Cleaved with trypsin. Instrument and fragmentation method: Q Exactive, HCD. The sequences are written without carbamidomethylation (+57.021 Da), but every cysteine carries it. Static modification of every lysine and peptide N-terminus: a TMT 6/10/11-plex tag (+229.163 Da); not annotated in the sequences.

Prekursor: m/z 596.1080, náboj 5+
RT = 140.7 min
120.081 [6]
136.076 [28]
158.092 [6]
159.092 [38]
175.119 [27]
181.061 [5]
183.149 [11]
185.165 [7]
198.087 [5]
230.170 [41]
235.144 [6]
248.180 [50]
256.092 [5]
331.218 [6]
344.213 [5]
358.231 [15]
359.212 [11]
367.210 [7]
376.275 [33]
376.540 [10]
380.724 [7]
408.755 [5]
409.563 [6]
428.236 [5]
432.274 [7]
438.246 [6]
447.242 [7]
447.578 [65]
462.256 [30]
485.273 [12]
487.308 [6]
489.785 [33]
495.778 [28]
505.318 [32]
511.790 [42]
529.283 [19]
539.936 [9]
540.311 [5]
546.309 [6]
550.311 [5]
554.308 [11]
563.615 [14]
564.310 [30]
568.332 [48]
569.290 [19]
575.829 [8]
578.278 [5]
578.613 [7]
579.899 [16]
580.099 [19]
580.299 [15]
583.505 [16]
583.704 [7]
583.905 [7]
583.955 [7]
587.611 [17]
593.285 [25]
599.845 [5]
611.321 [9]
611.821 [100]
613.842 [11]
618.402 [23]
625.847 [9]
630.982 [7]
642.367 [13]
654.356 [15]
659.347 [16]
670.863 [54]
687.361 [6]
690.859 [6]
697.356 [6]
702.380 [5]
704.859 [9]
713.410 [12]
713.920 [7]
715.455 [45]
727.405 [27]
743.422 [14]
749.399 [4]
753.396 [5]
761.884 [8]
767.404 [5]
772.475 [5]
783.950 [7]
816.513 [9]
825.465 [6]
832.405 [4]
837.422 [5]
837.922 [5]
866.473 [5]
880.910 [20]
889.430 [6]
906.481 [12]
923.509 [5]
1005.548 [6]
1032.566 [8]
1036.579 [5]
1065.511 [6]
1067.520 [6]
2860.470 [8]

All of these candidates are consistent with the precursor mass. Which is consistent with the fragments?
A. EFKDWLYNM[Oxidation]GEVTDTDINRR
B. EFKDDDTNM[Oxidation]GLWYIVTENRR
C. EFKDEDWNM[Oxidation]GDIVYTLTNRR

The peptide is EFKDEDWNM[Oxidation]GDIVYTLTNRR (C).

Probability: 90%
Assigned peaks: 175.119 is y1, 331.218 is y2, 546.309 is y4, 380.724 is y6(2+), 923.509 is y7, 462.256 is y7(2+), 511.790 is y8(2+), 568.332 is y9(2+), 625.847 is y10(2+), 654.356 is y11(2+), 359.212 is b1, 432.274 is b3(2+), 489.785 is b4(2+), 554.308 is b5(2+), 611.821 is b6(2+), 704.859 is b7(2+), 761.884 is b8(2+), 158.092 is y1-17, 428.236 is y3-17, 529.283 is y4-17, 642.367 is y5-17, 906.481 is y7-17, 1005.548 is y8-17, 749.399 is internal-FKDE, 120.081 is Imm-F, 136.076 is Imm-Y, 159.092 is Imm-W, 230.170 is cleaved tag